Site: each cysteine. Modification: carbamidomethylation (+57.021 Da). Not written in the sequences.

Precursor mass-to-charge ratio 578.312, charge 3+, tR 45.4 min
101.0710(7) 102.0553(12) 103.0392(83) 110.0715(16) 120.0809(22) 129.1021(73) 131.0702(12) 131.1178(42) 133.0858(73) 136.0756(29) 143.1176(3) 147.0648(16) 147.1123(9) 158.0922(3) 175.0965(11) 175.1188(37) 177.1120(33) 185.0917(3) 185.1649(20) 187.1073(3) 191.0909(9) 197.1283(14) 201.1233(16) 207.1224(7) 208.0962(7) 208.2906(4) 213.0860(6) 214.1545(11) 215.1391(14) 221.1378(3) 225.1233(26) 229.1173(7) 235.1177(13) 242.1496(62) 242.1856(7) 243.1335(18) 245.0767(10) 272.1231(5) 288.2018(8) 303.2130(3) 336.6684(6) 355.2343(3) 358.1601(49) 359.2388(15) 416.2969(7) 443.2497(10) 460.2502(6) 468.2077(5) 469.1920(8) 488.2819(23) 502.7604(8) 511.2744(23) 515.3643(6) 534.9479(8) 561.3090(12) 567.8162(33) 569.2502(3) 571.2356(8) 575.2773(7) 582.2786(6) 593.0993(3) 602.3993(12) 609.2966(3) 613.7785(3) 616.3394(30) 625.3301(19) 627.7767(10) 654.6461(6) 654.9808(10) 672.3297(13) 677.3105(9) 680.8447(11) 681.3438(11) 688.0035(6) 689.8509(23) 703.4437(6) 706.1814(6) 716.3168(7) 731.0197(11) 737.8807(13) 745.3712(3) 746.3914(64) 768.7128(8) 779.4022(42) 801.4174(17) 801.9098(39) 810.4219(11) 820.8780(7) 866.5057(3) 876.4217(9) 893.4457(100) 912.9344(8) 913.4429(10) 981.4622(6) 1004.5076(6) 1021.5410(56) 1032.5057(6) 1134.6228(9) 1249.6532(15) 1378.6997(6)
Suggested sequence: IQLEDIKNYQEALR
Assignment confidence: 99%
PTMs: none; Formula: C76H125N21O25; Calculated mass: 1731.9155 Da; Intensity explained: 55%; From protein: Vacuolar protein sorting-associated protein 11 homolog (VPS11, Q9H270); Order not fixed by the main ion series: none
Assigned peaks:
175.1188,y1
288.2018,y2
359.2388,y3
488.2819,y4
616.3394,y5
779.4022,y6
893.4457,y7
1021.5410,y8
511.2744,y8(2+)
1134.6228,y9
567.8162,y9(2+)
1249.6532,y10
625.3301,y10(2+)
1378.6997,y11
689.8509,y11(2+)
746.3914,y12(2+)
810.4219,y13(2+)
242.1496,b2
355.2343,b3
158.0922,y1-17
876.4217,y7-17
1004.5076,y8-17
502.7604,y8-17(2+)
680.8447,y11-18(2+)
681.3438,y11-17(2+)
737.8807,y12-17(2+)
801.4174,y13-18(2+)
801.9098,y13-17(2+)
225.1233,b2-17
582.2786,b5-17
214.1545,a2
201.1233,internal DI-28
215.1391,internal LE-28
229.1173,internal DI
242.1856,internal IK
243.1335,internal LE
245.0767,internal ED
358.1601,internal LED
101.0710,imm. Q
102.0553,imm. E
136.0756,imm. Y

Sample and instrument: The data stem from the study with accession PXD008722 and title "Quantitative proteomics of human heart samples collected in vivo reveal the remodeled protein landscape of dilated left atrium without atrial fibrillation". Derived from Homo sapiens. Recorded for this sample: material: right atrium biopsy; clinical group: mitral valve regurgitation; fraction: 10. Proteins were proteolysed with trypsin. Instrument: Q Exactive, HCD.